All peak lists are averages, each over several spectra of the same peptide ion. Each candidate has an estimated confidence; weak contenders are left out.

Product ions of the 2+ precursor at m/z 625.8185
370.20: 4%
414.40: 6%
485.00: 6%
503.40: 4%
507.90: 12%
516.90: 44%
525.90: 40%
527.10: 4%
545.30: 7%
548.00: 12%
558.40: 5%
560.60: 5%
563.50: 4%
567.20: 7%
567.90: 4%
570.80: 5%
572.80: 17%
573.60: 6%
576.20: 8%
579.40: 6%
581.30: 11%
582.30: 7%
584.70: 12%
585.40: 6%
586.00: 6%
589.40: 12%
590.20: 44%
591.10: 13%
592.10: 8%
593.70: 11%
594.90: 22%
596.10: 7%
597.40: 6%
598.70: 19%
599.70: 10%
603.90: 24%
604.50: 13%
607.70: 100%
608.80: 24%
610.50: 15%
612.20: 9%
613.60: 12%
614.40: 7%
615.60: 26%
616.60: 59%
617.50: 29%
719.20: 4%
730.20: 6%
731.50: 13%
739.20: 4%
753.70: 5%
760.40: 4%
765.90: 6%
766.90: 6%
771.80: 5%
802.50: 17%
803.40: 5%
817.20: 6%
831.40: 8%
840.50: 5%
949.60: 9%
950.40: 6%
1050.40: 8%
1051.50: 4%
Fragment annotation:
503.40	y4+
731.50	y6+
802.50	y7+
949.60	y8+
1050.40	y9+
525.90	y9++
516.90	y9-H2O++
803.40	y7+ iso1
950.40	y8+ iso1
1051.50	y9+ iso1
Call: VTTM(ox)ADIENLK (prob. 99%)
Modified residues: oxidation on M4 | Elemental formula: C52H91N13O20S | Share of listed intensity explained: 18% | Bonds covered: 5 of 10

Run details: Origin (species): Schizosaccharomyces pombe. The experiment used CID for fragmentation. The fragment scans are low resolution (about ±0.5 m/z).